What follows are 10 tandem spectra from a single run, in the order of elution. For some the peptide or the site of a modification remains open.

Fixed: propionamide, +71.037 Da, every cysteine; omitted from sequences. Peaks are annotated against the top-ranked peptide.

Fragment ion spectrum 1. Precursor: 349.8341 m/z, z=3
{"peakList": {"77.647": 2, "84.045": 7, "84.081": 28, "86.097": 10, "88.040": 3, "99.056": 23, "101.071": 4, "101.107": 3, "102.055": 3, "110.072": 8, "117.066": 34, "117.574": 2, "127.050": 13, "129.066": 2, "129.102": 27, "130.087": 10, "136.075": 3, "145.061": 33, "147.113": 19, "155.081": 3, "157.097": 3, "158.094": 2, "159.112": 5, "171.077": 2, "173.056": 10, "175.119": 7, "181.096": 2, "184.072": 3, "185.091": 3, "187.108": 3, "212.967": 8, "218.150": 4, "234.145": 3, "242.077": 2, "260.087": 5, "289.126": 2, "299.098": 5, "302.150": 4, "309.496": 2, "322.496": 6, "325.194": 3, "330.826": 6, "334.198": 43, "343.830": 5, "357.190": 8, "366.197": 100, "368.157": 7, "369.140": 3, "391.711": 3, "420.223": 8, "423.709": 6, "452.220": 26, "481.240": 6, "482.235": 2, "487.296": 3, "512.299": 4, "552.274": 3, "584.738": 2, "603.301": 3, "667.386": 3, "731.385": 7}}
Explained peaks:
366.197 → y6^2
334.198 → y6-CH4SO^2
117.066 → a2
145.061 → b2
84.081 → K-NH3 immonium
129.102 → y1-H2O
452.220 → y8^2
147.113 → y1
127.050 → b2-H2O
173.056 → int GD
130.087 → y1-NH3
357.190 → y6-H2O^2
420.223 → y8-CH4SO^2
731.385 → y6
330.826 → y9^3
423.709 → y7^2
343.830 → precursor-H2O^3
299.098 → b4-H2O
260.087 → int SGD
667.386 → y6-CH4SO
391.711 → y7-CH4SO^2
487.296 → y4
184.072 → b3-H2O
234.145 → y2
185.091 → int PS
101.107 → K immonium
157.097 → y3-H2O^2
88.040 → D immonium
242.077 → int SGD-H2O
117.574 → y2^2
Top hit: GSGDPM[Oxidation]RPSK (0.98)
Calculated mass: 1046.4815 Da

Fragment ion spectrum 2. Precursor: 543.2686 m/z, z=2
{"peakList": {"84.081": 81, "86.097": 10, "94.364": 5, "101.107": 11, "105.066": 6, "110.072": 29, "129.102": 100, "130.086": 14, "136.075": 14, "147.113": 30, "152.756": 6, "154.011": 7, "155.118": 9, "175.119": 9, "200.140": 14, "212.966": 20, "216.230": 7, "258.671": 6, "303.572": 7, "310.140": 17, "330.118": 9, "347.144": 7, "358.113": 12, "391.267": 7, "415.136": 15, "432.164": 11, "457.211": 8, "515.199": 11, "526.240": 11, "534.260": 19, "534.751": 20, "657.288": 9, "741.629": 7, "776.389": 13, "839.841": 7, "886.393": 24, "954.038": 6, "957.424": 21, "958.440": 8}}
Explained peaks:
129.102 → y1-H2O
84.081 → K-NH3 immonium
147.113 → y1
886.393 → y7
957.424 → y8
534.751 → precursor-NH3^2
534.260 → precursor-H2O^2
310.140 → y2
200.140 → b2
130.086 → y1-NH3
776.389 → b7
101.107 → a1
657.288 → y5
457.211 → y3
Top hit: KATQEAFM[Dioxidation]K (0.90)
Calculated mass: 1084.5223 Da

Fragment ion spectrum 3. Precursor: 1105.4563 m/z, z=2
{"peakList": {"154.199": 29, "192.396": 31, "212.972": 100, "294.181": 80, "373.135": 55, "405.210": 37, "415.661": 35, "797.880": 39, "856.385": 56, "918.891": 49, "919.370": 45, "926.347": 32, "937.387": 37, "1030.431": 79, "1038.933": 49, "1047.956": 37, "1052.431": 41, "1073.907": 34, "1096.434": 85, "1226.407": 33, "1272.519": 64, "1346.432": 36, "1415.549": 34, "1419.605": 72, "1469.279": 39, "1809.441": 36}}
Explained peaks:
1096.434 → precursor-NH3^2
294.181 → y2
1030.431 → y8
1419.605 → y11
1272.519 → y10
856.385 → y7
373.135 → b3
1038.933 → y16-NH3^2
918.891 → y14^2
919.370 → b7-H2O
405.210 → y3-H2O
Top hit: DQECDKFNQCGTCTEFK via the M+1 peak (0.90)
Calculated mass: 2207.8922 Da

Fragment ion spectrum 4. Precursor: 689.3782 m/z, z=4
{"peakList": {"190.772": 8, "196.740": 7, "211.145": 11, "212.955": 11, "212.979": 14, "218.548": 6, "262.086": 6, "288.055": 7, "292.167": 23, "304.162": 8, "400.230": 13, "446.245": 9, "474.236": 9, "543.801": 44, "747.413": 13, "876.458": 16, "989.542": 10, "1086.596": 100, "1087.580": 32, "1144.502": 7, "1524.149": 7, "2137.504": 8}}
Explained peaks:
1086.596 → y9
543.801 → y9^2
876.458 → y7
211.145 → int PL
989.542 → y8
304.162 → y2
Top hit: TNSLVFRELVEELHPLMKEALER via the M+1 peak (0.55)

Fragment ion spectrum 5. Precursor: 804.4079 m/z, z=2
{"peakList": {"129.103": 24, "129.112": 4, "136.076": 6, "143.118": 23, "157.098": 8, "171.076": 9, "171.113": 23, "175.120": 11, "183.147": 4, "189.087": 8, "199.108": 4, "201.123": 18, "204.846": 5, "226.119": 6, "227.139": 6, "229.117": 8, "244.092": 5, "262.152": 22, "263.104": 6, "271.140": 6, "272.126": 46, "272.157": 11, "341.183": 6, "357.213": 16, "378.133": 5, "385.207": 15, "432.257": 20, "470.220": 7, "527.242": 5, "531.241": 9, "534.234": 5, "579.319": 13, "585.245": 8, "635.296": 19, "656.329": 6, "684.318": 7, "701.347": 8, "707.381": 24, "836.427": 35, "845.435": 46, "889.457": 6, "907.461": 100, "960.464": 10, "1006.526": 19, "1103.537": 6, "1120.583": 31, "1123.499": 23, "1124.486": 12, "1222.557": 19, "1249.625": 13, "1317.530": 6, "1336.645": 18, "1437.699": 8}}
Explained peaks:
907.461 → y8
836.427 → y7
1120.583 → y10
707.381 → y6
171.113 → b2
143.118 → a2
262.152 → y2
432.257 → y4
1006.526 → y9
1336.645 → y12
201.123 → int IS
579.319 → y5
1249.625 → y11
272.157 → b3
175.120 → y1
171.076 → int TS-H2O
189.087 → int TS
585.245 → b6-NH3
701.347 → b7
1437.699 → y13
684.318 → b7-NH3
470.220 → b5-H2O
889.457 → y8-H2O
341.183 → b4-H2O
1103.537 → y10-NH3
244.092 → int EN
129.112 → R immonium
Top hit: GITSENVAEQFGISR (0.99)
Calculated mass: 1606.7951 Da

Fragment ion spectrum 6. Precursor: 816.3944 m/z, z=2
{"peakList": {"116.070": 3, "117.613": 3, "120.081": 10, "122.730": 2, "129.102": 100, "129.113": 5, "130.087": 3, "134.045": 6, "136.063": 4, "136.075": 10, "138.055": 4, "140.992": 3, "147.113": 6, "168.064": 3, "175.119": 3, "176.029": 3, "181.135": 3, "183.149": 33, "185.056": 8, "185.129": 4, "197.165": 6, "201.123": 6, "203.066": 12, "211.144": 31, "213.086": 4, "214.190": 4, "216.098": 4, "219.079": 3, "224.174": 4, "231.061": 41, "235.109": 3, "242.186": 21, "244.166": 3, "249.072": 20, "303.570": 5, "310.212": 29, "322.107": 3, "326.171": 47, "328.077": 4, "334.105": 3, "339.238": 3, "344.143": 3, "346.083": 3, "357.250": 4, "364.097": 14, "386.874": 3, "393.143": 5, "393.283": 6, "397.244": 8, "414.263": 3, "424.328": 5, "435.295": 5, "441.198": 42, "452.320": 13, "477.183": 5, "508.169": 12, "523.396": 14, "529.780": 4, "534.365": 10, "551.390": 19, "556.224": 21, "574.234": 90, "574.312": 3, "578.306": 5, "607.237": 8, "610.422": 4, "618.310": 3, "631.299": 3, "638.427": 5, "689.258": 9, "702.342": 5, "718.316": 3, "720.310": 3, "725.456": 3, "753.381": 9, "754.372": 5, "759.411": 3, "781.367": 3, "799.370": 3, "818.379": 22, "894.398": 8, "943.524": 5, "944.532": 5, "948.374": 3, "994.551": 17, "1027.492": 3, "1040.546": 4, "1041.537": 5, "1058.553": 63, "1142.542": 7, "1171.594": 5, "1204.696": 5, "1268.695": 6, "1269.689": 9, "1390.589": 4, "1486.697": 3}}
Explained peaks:
574.234 → y5
1058.553 → b10
326.171 → int DPL
441.198 → int DPLD
231.061 → y2-H2O
310.212 → int PIV
242.186 → b2
556.224 → y5-H2O
249.072 → y2
551.390 → b5
994.551 → b10-CH4SO
523.396 → a5
364.097 → y3
452.320 → b4
534.365 → b5-NH3
1269.689 → b12 M+1
689.258 → y6
397.244 → int PIVS
1268.695 → b12
134.045 → y1
477.183 → y4
944.532 → b9 M+1
578.306 → b11^2
393.143 → int SSM[Oxidation]A
1041.537 → b10-NH3
424.328 → a4
638.427 → b6
1204.696 → b12-CH4SO
435.295 → b4-NH3
943.524 → b9
214.190 → a2
1390.589 → y13
529.780 → b10^2
1040.546 → b10-H2O
224.174 → b2-H2O
346.083 → y3-H2O
344.143 → int LDD
322.107 → int SSM[Oxidation]
334.105 → int M[Oxidation]AD
339.238 → b3
725.456 → b7
Top hit: KIPIVSSM[Oxidation]ADPLDDD (0.99)
Calculated mass: 1630.7760 Da

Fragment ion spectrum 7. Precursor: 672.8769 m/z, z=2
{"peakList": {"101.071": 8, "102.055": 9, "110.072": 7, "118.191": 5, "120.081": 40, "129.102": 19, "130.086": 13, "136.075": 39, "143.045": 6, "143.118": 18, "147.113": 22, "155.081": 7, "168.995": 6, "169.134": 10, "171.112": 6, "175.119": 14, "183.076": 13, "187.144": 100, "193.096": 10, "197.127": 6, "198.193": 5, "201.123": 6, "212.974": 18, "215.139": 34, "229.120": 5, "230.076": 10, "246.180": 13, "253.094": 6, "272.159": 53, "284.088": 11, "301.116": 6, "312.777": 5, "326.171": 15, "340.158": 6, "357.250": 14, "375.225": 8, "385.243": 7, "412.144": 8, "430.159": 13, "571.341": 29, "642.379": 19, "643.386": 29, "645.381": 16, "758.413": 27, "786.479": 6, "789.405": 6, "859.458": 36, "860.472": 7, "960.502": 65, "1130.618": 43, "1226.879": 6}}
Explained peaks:
187.144 → a2
960.502 → y9
272.159 → b3
1130.618 → y11
859.458 → y8
215.139 → b2
643.386 → y6
758.413 → y7
143.118 → int IG-CO
175.119 → y1
357.250 → a4
385.243 → b4
171.112 → int IG
197.127 → b2-H2O
Top hit: TIGITTN[Deamidated]GINLAR (0.99)
Calculated mass: 1343.7409 Da

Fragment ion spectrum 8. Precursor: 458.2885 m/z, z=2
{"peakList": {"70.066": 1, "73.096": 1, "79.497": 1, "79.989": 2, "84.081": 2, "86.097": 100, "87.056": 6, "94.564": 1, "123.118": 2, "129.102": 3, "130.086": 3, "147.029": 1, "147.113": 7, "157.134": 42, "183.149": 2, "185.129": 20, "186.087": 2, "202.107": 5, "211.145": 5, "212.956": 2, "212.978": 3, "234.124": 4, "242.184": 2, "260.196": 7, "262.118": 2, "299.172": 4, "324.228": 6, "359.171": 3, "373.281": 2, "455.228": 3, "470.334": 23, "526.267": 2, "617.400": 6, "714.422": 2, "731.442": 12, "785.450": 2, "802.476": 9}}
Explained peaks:
86.097 → L/I immonium
157.134 → a2
470.334 → y4
185.129 → b2
731.442 → y6
802.476 → y7
260.196 → y2
147.113 → y1
87.056 → N immonium
324.228 → int PLL
617.400 → y5
211.145 → int PL
299.172 → b3
234.124 → int NF-CO
129.102 → y1-H2O
359.171 → int NFP
130.086 → y1-NH3
373.281 → y3
785.450 → y7-NH3
526.267 → b5-NH3
262.118 → int NF
714.422 → y6-NH3
84.081 → K-NH3 immonium
186.087 → int AN
242.184 → y2-H2O
183.149 → int PL-CO
70.066 → P immonium
Top hit: LANFPLLK (0.99)
Calculated mass: 914.5589 Da

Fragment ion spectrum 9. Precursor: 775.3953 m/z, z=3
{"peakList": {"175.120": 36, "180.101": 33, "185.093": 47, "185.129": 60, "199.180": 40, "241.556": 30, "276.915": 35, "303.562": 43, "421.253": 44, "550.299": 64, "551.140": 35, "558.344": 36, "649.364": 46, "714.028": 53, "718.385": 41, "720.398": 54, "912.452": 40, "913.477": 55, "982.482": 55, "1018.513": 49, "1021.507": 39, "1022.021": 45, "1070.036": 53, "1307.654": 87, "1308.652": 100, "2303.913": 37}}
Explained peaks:
1308.652 → y11 M+1
1307.654 → y11
550.299 → y4
185.129 → b2
982.482 → y8
720.398 → y6
1070.036 → y18^2
185.093 → int PS
649.364 → y5
421.253 → y3
718.385 → y12^2
1021.507 → y17^2
175.120 → y1
Top hit: IAPSMCITKPEVDFAVEVFR via the M+1 peak (0.99)
Calculated mass: 2322.1752 Da

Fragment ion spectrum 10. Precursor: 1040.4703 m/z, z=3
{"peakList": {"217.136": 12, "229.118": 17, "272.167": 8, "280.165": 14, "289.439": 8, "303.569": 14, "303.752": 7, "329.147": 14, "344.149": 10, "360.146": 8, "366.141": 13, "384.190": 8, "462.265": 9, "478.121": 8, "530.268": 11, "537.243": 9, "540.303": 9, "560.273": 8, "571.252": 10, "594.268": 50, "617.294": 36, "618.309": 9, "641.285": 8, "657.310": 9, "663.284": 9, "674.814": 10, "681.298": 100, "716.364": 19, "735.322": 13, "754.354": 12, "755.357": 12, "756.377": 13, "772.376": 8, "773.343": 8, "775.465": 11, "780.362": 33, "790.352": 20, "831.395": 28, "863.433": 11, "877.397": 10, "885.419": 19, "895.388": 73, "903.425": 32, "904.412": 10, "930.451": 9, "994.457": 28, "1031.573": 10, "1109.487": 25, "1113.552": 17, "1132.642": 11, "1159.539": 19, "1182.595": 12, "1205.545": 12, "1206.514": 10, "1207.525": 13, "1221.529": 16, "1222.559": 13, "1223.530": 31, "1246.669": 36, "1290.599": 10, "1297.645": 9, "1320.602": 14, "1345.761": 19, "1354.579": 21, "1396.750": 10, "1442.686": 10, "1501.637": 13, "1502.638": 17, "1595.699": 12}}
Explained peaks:
681.298 → y6
895.388 → y8
594.268 → y5
780.362 → y7
903.425 → b9
1223.530 → y11
831.395 → y8-CH4SO
994.457 → y9
1109.487 → y10
1354.579 → y12
790.352 → b8
716.364 → y7-CH4SO
885.419 → b9-H2O
1502.638 → y27^2
1113.552 → b11
229.118 → int DL
329.147 → int NDV
1207.525 → y11-NH3 M+1
1501.637 → y13
217.136 → a2
1182.595 → b12-H2O
530.268 → y5-CH4SO
1206.514 → y11-NH3
877.397 → y8-H2O
571.252 → b6-NH3
540.303 → int PLSIE
663.284 → y6-H2O
657.310 → b7-H2O
537.243 → y4
Top hit: LMSANASDLPLSIECFMNDVDVSGTM[Oxidation]NR via the M+2 peak (0.99)
Calculated mass: 3116.3923 Da

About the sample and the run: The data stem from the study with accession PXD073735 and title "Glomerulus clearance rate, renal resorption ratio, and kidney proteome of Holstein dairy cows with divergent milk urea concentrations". Sample from Bos taurus. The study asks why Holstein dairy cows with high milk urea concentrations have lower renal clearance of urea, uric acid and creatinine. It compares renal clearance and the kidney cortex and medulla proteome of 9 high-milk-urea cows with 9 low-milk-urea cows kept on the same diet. Sample details: strain: German Holstein; material: kidney cortex and medulla; medium: total mixed ration, 15% crude protein. The digesting enzyme was trypsin. The instrument was Q Exactive HF.